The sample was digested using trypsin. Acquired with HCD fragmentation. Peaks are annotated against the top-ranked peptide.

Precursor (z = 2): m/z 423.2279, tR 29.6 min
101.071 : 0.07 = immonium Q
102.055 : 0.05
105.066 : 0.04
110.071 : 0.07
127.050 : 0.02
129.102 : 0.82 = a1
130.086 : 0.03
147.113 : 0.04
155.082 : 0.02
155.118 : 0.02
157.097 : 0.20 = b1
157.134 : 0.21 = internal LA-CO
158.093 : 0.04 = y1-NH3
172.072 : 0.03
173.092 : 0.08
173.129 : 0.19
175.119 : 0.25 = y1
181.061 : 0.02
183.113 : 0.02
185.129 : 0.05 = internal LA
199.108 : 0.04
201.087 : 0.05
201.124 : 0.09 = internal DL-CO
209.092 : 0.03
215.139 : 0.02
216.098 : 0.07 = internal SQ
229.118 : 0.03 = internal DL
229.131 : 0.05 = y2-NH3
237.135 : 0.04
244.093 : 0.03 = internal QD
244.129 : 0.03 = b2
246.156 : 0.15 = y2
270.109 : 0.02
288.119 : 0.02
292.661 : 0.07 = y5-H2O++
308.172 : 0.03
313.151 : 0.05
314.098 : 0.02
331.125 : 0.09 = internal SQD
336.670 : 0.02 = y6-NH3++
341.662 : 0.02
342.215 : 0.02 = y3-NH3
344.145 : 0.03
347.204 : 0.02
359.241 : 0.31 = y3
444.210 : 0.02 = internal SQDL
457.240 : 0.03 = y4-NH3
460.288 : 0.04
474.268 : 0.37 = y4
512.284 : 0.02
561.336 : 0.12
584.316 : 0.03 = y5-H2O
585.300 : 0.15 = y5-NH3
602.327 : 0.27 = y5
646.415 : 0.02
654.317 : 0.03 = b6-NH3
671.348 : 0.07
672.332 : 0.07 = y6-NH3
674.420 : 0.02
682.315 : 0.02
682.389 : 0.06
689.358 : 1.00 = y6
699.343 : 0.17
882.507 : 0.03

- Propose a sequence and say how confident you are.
  (carb)-LSQDLAR - probable

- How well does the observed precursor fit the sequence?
  Computed m/z 423.2274, giving +1.1 ppm error.

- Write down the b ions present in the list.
  b1 and b2.

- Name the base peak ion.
  m/z 689.358 corresponds to y6, i.e. the last 6 residues (SQDLAR), charge 1+.